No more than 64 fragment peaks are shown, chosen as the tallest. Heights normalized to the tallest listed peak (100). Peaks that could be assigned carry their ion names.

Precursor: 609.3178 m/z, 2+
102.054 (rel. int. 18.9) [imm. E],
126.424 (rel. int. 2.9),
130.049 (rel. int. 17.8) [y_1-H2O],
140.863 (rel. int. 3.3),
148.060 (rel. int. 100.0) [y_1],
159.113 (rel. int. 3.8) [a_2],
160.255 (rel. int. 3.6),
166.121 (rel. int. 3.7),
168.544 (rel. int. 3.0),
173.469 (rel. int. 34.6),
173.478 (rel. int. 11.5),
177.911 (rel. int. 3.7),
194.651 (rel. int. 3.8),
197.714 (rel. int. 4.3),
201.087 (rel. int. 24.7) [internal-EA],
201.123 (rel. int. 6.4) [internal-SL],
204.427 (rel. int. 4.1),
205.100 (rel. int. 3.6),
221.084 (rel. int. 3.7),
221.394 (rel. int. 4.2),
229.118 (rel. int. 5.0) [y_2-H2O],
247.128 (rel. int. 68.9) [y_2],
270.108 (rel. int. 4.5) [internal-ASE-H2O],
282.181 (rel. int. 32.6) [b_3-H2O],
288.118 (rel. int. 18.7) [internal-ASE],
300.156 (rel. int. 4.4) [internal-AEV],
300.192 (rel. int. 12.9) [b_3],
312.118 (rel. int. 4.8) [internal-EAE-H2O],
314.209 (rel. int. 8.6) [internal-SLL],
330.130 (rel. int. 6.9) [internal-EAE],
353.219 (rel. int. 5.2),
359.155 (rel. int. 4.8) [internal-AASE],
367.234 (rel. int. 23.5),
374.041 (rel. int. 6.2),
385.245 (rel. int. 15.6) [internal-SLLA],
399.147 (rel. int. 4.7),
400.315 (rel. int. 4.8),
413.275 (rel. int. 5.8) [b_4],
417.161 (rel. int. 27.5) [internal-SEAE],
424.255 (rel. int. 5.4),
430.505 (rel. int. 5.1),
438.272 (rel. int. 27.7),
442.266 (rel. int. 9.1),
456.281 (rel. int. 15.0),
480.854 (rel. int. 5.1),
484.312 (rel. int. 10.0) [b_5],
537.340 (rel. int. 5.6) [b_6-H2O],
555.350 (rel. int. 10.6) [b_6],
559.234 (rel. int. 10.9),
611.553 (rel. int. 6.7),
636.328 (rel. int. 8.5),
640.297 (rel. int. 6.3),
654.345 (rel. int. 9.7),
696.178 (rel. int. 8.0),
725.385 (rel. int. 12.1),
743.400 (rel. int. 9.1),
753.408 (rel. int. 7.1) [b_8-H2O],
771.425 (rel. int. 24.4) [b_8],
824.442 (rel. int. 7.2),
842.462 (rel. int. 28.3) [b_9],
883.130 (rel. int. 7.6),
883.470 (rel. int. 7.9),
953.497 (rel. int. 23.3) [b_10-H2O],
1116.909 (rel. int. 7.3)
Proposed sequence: VSLLAASEAEVE
Probability correct: 99%
Mods: none
Molecular formula: C52H88N12O21
Precursor mass error: +1.9 ppm
Intensity explained: 62%
Bonds covered: 8 of 11
From protein: Legumain (LGMN, Q99538)
Position in protein: 353-364
Species: Homo sapiens

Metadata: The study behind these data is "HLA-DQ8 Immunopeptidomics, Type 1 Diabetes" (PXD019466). The analysed material came from Homo sapiens. Peptides presented by HLA-DQ8 were immunopurified from one EBV-transformed B lymphoblastoid cell line to identify linear, spliced and modified peptides. The design is a single sample split into HPLC fractions, with no comparison between conditions. The sample: material: B lymphoblastoid cells (EBV-transformed), HLA-DQ8 immunopurified peptides; extract: anti-HLA-DQ immunoaffinity, acid elution. Protease: none. Data acquired on Orbitrap Fusion.